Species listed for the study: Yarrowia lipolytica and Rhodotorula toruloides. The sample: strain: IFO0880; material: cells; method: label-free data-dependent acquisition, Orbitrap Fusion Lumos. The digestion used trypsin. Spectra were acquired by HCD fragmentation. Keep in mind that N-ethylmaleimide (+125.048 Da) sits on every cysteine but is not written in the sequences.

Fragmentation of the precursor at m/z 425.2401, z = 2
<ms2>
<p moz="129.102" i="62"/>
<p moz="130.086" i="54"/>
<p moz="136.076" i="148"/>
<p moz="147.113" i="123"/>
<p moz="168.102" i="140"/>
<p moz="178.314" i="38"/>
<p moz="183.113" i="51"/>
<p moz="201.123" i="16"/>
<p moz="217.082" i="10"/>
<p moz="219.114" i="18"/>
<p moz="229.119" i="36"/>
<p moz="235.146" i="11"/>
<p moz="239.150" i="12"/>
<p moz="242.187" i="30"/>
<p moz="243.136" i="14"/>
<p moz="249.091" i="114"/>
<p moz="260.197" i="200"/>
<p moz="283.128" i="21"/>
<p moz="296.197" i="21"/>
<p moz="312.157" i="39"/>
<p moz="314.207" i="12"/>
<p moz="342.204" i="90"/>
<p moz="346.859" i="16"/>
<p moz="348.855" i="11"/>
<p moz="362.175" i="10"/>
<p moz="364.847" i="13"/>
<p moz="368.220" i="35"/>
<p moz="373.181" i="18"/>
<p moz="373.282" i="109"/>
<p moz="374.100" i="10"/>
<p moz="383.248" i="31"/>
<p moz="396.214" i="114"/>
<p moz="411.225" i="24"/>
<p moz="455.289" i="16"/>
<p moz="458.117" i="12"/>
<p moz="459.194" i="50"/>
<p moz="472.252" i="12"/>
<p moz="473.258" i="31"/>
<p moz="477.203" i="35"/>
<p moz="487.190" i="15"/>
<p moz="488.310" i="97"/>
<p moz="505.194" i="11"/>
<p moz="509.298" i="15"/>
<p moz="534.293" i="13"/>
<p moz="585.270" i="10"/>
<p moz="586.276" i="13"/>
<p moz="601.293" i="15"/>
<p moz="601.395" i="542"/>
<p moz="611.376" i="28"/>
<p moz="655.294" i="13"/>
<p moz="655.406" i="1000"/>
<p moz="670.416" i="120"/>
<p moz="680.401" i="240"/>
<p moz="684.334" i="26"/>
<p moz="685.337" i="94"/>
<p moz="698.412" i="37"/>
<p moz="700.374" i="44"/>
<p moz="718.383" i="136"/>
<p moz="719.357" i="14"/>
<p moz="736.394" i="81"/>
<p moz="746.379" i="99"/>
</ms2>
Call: M[+15.9949]TLDLLK, 85%; alternatively M[+15.9949]TLDLIK, 10%
Mass alone cannot separate the I and L versions.
Mods: oxidation on M1; Molecular formula: C37H68N8O12S; Precursor mass error: -2.5 ppm; Explained intensity: 34%; Observed mass: 848.466 Da
Peaks accounted for for the leading candidate:
- 129.10: y1-H2O+
- 130.09: y1-NH3+
- 147.11: y1+
- 242.19: y2-H2O+
- 249.09: b2+
- 260.20: y2+
- 342.20: internal LDL
- 362.18: b3+
- 373.28: y3+
- 455.29: internal LDLL
- 459.19: b4-H2O+
- 477.20: b4+
- 488.31: y4+
- 601.40: y5+